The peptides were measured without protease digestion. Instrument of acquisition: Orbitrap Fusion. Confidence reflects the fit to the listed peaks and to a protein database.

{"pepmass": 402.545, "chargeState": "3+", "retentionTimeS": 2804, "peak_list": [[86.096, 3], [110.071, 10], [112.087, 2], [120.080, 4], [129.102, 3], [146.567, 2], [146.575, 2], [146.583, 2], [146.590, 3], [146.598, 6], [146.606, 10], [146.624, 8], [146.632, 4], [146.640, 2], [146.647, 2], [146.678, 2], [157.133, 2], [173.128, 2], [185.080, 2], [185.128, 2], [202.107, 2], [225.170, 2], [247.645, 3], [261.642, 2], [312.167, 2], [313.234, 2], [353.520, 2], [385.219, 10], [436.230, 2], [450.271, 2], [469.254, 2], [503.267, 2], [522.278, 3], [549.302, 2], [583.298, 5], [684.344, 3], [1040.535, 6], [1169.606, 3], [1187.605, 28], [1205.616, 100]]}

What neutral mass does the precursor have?
Applying (m/z − 1.00728) × 3 yields 1204.613 Da.

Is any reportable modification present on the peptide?
No, none.

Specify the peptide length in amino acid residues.
9 residues.

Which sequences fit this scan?
RLDHTNFRF
Confidence: confident, 99%

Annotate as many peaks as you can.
{"L/I immonium": 86.096, "H immonium": 110.071, "R-NH3 immonium": 112.087, "F immonium": 120.080, "b4++": 261.642, "b5++": 312.167, "b3": 385.219, "y3": 469.254, "b4": 522.278, "y4": 583.298, "y5": 684.344, "b8": 1040.535, "precursor": 1205.616}